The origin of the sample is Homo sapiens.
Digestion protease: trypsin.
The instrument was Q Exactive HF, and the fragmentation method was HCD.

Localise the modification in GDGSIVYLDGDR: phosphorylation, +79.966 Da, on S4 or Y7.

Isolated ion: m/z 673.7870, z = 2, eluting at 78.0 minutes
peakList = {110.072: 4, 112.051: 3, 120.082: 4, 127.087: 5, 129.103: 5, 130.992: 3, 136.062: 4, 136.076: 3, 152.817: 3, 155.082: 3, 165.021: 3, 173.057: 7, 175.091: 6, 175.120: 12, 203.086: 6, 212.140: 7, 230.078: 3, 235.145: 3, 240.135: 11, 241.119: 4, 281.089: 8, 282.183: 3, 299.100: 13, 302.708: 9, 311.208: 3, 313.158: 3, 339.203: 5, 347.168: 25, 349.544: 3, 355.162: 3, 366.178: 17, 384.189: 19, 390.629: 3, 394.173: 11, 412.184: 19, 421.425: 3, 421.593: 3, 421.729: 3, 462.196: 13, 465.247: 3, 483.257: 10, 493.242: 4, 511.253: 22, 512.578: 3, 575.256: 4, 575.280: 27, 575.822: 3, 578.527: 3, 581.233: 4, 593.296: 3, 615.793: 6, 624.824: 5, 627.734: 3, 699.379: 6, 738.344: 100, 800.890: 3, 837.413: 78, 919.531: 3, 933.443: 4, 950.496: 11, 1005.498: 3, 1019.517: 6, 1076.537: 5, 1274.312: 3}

S4 accounts for y6+ at 738.344, y7+ at 837.413 and y8+ at 950.496, which Y7 cannot do. Site = S4; peptide = GDGS(ph)IVYLDGDR.

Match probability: 99%
Fragment annotation: 136.08 [imm(Y)]; 173.06 [b2+]; 175.12 [y1+]; 230.08 [b3+]; 281.09 [int(S(ph)I)]; 299.10 [b4-H3PO4+]; 347.17 [y3+]; 412.18 [b5-H3PO4+]; 462.20 [y4+]; 511.25 [b6-H3PO4+]; 575.28 [y5+]; 738.34 [y6+]; 837.41 [y7+]; 950.50 [y8+]; 1019.52 [y9-H3PO4+]; 1076.54 [y10-H3PO4+]